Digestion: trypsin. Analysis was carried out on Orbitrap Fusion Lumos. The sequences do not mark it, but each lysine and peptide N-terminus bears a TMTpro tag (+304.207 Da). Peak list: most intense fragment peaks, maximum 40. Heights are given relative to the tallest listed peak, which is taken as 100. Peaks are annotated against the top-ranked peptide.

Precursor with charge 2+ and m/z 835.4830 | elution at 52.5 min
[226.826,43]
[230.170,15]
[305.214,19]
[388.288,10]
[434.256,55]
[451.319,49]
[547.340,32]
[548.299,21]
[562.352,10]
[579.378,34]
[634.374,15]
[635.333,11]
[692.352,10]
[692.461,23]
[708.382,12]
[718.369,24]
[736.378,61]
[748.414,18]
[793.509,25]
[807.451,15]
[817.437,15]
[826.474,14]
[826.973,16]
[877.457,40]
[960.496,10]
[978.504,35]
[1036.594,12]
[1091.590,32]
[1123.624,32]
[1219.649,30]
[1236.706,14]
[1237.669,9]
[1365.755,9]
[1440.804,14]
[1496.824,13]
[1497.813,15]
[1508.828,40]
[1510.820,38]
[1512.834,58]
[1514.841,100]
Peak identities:
  305.214 intact tag
  434.256 b1+
  451.319 y1+
  547.340 b2+
  562.352 y2-NH3+
  579.378 y2+
  634.374 b3+
  692.461 y3+
  748.414 b4+
  793.509 y4+
  826.474 precursor-H2O++
  826.973 precursor-NH3++
  877.457 b5+
  960.496 b6-H2O+
  978.504 b6+
  1036.594 y6+
  1091.590 b7+
  1123.624 y7+
  1219.649 b8+
  1236.706 y8+
First choice: EISNETLQK
Certainty: firm
Could also be: none
Elemental formula: C60[13C]14H126N14[15N]4O24
Error: -1.7 ppm
Bond coverage: 8 of 8
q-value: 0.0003
Measured neutral mass: 1668.951 Da
Order taken from the database: none